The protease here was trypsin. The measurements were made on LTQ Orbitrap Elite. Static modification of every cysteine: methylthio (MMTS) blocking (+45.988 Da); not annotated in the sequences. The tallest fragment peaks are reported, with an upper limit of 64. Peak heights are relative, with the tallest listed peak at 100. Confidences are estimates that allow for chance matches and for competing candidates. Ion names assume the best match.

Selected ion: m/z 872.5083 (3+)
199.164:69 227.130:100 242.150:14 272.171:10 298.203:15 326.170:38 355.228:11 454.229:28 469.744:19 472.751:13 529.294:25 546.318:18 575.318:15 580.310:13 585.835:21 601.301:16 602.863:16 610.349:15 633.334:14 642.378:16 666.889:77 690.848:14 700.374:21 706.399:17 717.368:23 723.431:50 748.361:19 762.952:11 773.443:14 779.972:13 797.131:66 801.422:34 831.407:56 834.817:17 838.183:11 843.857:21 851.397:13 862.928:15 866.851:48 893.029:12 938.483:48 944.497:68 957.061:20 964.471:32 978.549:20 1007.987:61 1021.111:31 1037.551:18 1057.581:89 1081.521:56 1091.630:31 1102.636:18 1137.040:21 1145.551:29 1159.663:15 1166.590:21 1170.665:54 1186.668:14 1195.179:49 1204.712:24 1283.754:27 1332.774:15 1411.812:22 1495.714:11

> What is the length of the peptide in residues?
Peptide length = 21 residues.

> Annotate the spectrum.
y4 580.310; y5 +H 717.368; y6 +N 831.407; y7 +L 944.497; y7(2+) 472.751; y8 +I 1057.581; y8(2+) 529.294; y9 +I 1170.665; y9(2+) 585.835; y10 +L 1283.754; y10(2+) 642.378; y11 +Q 1411.812; y11(2+) 706.399; y12(2+) +I 762.952; y14(2+) +FL 893.029; y15(2+) +Q 957.061; y16(2+) +K 1021.111; y17(2+) +Y 1102.636; y18(2+) +N 1159.663; y18(3+) 773.443; y19(2+) +A 1195.179; y20(3+) +I 834.817; b5 575.318; b8 +KQF 978.549; b9 +L 1091.630; b9(2+) 546.318; b10 +I 1204.712; b10(2+) 602.863; b11 +Q 1332.774; b11(2+) 666.889; b12(2+) +L 723.431; b13(2+) +I 779.972; y19-NH3(2+) 1186.668; int(IQ) 242.150

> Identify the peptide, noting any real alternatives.
  LIANYKQFLIQLIILNHELYR - confident, 99%